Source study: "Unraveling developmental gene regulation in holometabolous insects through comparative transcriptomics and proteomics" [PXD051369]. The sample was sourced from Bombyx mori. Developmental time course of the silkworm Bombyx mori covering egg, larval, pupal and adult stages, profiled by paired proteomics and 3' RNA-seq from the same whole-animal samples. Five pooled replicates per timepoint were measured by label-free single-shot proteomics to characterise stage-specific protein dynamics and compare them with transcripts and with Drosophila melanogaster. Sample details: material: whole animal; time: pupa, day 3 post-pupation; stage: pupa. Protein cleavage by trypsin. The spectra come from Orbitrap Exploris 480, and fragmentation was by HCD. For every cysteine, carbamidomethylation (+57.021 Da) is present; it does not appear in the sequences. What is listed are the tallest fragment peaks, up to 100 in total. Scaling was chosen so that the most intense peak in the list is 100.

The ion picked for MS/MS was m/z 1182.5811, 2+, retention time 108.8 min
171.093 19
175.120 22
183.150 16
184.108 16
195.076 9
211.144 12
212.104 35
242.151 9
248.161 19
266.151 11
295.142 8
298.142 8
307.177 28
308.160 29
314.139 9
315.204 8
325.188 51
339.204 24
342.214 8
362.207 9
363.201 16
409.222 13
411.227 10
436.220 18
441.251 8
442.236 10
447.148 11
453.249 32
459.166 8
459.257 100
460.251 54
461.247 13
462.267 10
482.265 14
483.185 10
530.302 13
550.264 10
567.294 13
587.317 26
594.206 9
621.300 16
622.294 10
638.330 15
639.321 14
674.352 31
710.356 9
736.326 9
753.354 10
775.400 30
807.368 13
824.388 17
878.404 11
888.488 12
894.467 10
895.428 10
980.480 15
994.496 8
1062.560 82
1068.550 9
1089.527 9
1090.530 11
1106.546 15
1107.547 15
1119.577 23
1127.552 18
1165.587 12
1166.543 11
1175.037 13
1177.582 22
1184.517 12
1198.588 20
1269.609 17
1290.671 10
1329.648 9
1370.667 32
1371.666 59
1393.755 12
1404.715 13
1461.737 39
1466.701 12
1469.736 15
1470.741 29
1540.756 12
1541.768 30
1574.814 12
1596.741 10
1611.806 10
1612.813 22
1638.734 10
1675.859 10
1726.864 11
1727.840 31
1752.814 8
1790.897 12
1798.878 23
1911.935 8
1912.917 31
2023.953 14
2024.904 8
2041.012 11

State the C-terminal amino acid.
Lysine, i.e. K.

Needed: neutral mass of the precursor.
First m/z − 1.00728, then × 2: 2363.148 Da.

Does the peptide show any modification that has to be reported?
Yes, this peptide carries dioxidation on W13.

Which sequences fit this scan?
{"NPLQNADAAVTYW(+31.99)LTSGAPSQK": 0.90}

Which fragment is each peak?
184.108 = a2, 195.076 = b2-NH3, 212.104 = b2, 242.151 = int(AAV), 307.177 = b3-H2O, 308.160 = b3-NH3, 325.188 = b3, 339.204 = int(PLQ), 362.207 = y3, 436.220 = b4-NH3, 441.251 = y4-H2O, 442.236 = y4-NH3, 453.249 = b4, 459.257 = y4, 530.302 = y5, 550.264 = b5-NH3, 567.294 = b5, 587.317 = y6, 621.300 = b6-NH3, 638.330 = b6, 674.352 = y7, 736.326 = b7-NH3, 753.354 = b7, 775.400 = y8, 807.368 = b8-NH3, 824.388 = b8, 878.404 = b9-NH3, 888.488 = y9, 895.428 = b9, 994.496 = b10, 1089.527 = y10-NH3, 1090.530 = y10-NH3 M+1, 1106.546 = y10, 1107.547 = y10 M+1, 1269.609 = y11, 1370.667 = y12, 1469.736 = y13, 1540.756 = y14, 1611.806 = y15, 1911.935 = y18

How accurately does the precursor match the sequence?
Compared with the calculated m/z (1182.5770), the error amounts to +3.5 ppm.

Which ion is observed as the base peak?
Peak m/z 459.257 -> y4: the last 4 residues (PSQK), charge 1+.